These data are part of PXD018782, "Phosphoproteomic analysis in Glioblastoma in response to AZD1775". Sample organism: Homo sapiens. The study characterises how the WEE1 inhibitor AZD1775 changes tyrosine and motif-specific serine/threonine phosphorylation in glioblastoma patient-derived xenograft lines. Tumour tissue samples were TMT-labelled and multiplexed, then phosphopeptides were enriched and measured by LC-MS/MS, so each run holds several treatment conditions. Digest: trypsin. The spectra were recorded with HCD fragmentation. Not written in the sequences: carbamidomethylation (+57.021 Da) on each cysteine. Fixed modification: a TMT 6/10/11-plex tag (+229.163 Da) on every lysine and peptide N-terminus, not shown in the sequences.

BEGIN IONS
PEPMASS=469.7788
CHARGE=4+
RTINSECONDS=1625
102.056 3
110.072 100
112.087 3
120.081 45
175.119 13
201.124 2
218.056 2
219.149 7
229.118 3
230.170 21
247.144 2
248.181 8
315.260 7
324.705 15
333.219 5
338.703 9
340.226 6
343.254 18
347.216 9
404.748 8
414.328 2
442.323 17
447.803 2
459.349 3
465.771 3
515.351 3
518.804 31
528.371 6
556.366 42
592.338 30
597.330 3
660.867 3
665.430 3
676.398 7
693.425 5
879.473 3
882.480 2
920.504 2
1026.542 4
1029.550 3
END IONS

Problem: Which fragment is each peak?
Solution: {"102.06": "imm. E", "110.07": "imm. H", "112.09": "imm. R-NH3", "120.08": "imm. F", "175.12": "y(1)", "201.12": "VE-CO internal", "219.15": "FV-CO internal", "229.12": "VE internal", "230.17": "cleaved tag", "247.14": "FV internal", "315.26": "a(1)", "338.70": "b(4)-NH3++", "340.23": "y(3)++", "343.25": "b(1)", "347.22": "b(4)++", "404.75": "y(4)++", "414.33": "a(2)", "442.32": "b(2)", "515.35": "y(2)-NH3", "518.80": "y(6)++", "528.37": "a(3)", "556.37": "b(3)", "592.34": "y(7)++", "660.87": "y(8)++", "665.43": "a(4)", "676.40": "b(4)-NH3", "693.43": "b(4)", "920.50": "y(5)-NH3"}

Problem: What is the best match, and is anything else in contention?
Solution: LVNHFVEEFKR
Match confidence: 0.99

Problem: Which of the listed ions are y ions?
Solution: y1, y3, y4, y6, y7 and y8.